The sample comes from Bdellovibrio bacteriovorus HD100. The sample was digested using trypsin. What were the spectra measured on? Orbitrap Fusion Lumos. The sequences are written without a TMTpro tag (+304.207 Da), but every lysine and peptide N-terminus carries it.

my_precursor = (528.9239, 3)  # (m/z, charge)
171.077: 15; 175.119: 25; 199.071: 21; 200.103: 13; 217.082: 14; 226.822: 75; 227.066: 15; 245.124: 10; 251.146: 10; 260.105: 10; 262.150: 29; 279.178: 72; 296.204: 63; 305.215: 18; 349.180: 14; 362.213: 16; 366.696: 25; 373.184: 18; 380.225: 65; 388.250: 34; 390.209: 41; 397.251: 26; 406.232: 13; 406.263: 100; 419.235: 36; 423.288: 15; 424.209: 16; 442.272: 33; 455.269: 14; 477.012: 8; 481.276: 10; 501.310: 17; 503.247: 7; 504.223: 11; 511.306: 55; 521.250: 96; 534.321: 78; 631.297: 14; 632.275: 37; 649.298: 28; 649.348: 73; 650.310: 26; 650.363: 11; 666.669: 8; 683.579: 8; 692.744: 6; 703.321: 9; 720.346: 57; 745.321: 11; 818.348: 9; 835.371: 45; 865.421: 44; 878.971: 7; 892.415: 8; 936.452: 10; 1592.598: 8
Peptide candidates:
#1 TQDTDAQMQSR [99%]
Elemental formula: C56[13C]7H106N18[15N]2O25S; Intensity explained: 48%; Cleavages seen: 10 of 10; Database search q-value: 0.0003; Protein match: Membrane protein necessary for nodulation/competitiveness (nfeD, Q6MKS8); Observed mass: 1583.750 Da
Peaks accounted for: [(175.119, "y1"), (262.150, "y2"), (390.209, "y3"), (521.250, "y4"), (720.346, "y6"), (835.371, "y7"), (406.263, "b1"), (534.321, "b2"), (649.348, "b3"), (865.421, "b5"), (936.452, "b6"), (245.124, "y2-NH3"), (373.184, "y3-NH3"), (504.223, "y4-NH3"), (631.297, "y5-H2O"), (703.321, "y6-NH3"), (818.348, "y7-NH3"), (199.071, "DT-H2O internal"), (200.103, "AQ internal"), (217.082, "DT internal"), (260.105, "QM internal"), (305.215, "tag ion")]